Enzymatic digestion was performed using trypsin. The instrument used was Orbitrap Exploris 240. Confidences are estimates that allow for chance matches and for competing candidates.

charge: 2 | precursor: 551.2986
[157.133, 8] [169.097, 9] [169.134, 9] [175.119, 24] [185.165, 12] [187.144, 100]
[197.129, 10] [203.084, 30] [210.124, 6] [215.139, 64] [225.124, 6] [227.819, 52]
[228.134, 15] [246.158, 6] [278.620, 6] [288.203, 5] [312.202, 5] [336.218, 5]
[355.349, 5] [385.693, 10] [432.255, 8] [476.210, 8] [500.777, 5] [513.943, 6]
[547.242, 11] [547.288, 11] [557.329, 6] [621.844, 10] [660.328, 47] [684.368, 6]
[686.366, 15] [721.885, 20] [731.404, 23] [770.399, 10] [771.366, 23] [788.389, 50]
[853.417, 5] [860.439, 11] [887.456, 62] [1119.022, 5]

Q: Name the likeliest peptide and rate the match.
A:
- TLVQLARDAD (prob. 99%)

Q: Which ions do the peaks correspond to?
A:
- 476.21: y4
- 547.24: y5
- 660.33: y6
- 788.39: y7
- 887.46: y8
- 500.78: y9²⁺
- 215.14: b2
- 771.37: y7-NH3
- 385.69: y7-H2O²⁺
- 197.13: b2-H2O
- 187.14: a2
- 228.13: internal VQ

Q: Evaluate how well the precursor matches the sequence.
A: Computed m/z 551.2986, giving +0.1 ppm error.

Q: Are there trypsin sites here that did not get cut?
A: 1 skipped, after R7.

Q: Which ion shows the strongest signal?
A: m/z 187.144 is a2: the first 2 residues (TL), charge 1+, minus CO.